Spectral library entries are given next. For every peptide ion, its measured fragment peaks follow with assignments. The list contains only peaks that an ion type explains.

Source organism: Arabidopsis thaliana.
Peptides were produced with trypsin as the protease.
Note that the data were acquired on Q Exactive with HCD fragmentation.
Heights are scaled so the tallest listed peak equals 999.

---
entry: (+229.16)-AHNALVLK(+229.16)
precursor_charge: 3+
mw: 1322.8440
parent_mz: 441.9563
mzs: [110.072, 158.094, 185.166, 186.089, 213.161, 219.637, 230.171, 252.113, 267.654, 273.214, 276.659, 301.208, 312.178, 368.719, 376.278, 410.273, 438.268, 489.362, 524.315, 552.313, 588.431, 595.353, 623.349, 701.517, 708.441, 736.438]
intensities: [63, 33, 40, 30, 18, 146, 166, 13, 20, 21, 999, 79, 610, 23, 388, 57, 394, 442, 22, 99, 214, 30, 98, 48, 14, 30]
ion: ["immonium H", "NA-CO internal", "LV-CO internal", "NA internal", "LV internal", "b2++", "intact tag", "HN internal", "b3-H2O++", "a1", "b3++", "b1", "b4++", "b5++", "y1", "a2", "b2", "y2", "a3", "b3", "y3", "a4", "b4", "y4", "a5", "b5"]
Confidence: 0.90

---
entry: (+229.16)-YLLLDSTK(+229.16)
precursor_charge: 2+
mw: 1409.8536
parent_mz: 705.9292
mzs: [136.075, 230.169, 365.238, 376.274, 377.283, 393.231, 477.319, 478.324, 506.315, 564.352, 619.397, 661.370, 679.377, 732.480, 792.460, 847.510, 905.546, 934.529]
intensities: [65, 999, 108, 236, 33, 308, 62, 77, 243, 263, 228, 30, 161, 67, 125, 172, 110, 46]
ion: ["immonium Y", "intact tag", "a1", "y1", "y1 isotope", "b1", "y2", "a2", "b2", "y3", "b3", "y4-H2O", "y4", "b4", "y5", "b5", "y6", "b6"]
Confidence: 0.99

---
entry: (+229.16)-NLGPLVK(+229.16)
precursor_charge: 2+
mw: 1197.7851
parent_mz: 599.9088
mzs: [230.174, 268.168, 316.222, 344.218, 376.282, 429.309, 430.305, 457.306, 475.349, 514.328, 515.322, 591.397, 685.492, 696.472, 724.468, 742.516, 855.599]
intensities: [999, 84, 167, 720, 597, 218, 50, 315, 245, 362, 59, 228, 388, 118, 238, 543, 229]
ion: ["intact tag", "LGP internal", "a1", "b1", "y1", "a2", "a2 isotope", "b2", "y2", "b3", "b3 isotope", "precursor-NH3++", "y4", "a5", "b5", "y5", "y6"]
Confidence: 0.98

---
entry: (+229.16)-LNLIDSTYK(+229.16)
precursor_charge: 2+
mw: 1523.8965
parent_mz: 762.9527
mzs: [136.075, 230.169, 315.259, 343.252, 376.273, 377.282, 457.295, 542.383, 570.381, 622.370, 640.382, 683.461, 727.418, 798.490, 842.449]
intensities: [84, 999, 142, 191, 400, 69, 94, 64, 111, 59, 50, 107, 146, 71, 104]
ion: ["immonium Y", "intact tag", "a1", "b1", "y1", "y1 isotope", "b2", "a3", "b3", "y3-H2O", "y3", "b4", "y4", "b5", "y5"]
Confidence: 0.99

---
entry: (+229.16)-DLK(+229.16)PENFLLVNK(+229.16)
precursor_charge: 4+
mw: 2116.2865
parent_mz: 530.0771
mzs: [120.080, 230.169, 341.145, 376.273, 408.271, 490.316, 521.318, 578.339, 589.384, 651.874, 702.467, 708.416, 764.956]
intensities: [624, 555, 48, 355, 289, 495, 185, 999, 301, 648, 208, 227, 50]
ion: ["immonium F", "intact tag", "PEN internal", "y1", "b3++", "y2", "b5++", "b6++", "y3", "b7++", "y4", "b8++", "b9++"]
Confidence: 0.99

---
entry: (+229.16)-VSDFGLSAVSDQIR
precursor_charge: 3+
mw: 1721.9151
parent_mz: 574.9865
mzs: [120.083, 158.095, 175.122, 230.173, 416.273, 531.303, 618.333, 678.380, 717.399, 735.397, 788.433, 875.473, 917.503, 935.494]
intensities: [807, 111, 290, 541, 243, 533, 512, 401, 412, 999, 201, 152, 178, 227]
ion: ["immonium F", "y1-NH3", "y1", "intact tag", "b2", "b3", "y5", "b4", "y6", "b5", "y7", "y8", "b7-H2O", "b7"]
Confidence: 0.99